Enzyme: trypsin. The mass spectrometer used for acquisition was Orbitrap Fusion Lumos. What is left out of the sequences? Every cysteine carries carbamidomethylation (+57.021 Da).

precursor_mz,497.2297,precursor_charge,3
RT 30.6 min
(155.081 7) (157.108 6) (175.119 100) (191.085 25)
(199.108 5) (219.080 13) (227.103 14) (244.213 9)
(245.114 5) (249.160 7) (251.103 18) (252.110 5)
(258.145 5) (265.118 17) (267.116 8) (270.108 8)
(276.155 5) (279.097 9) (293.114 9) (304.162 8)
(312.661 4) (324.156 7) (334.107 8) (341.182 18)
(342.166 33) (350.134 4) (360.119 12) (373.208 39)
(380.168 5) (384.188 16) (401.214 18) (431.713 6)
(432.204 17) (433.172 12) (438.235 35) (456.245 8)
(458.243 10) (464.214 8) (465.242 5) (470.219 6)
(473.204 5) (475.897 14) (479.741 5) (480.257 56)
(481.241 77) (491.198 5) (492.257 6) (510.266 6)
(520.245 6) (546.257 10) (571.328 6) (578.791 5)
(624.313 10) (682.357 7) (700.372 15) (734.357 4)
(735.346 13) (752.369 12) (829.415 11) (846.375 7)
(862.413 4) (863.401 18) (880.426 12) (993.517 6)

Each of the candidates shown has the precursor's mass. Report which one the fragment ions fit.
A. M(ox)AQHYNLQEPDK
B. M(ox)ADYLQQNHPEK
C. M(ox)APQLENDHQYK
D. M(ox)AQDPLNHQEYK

B
Ion matches (b and y): 1 for A, 11 for B, 2 for C and 1 for D.

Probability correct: 99%
Peak assignments: [(155.081, "b2-CH4SO"), (191.085, "a2"), (219.080, "b2"), (258.145, "y2-H2O"), (270.108, "b3-CH4SO"), (276.155, "y2"), (312.661, "y5^2"), (334.107, "b3"), (350.134, "internal ADY"), (373.208, "y3"), (380.168, "internal QNH"), (431.713, "y7-H2O^2"), (432.204, "y7-NH3^2"), (433.172, "b4-CH4SO"), (475.897, "parent-CH4SO^3"), (492.257, "y4-H2O"), (510.266, "y4"), (546.257, "b5-CH4SO"), (578.791, "y9^2"), (624.313, "y5"), (734.357, "y6-H2O"), (735.346, "y6-NH3"), (752.369, "y6"), (862.413, "y7-H2O"), (863.401, "y7-NH3"), (880.426, "y7"), (993.517, "y8")]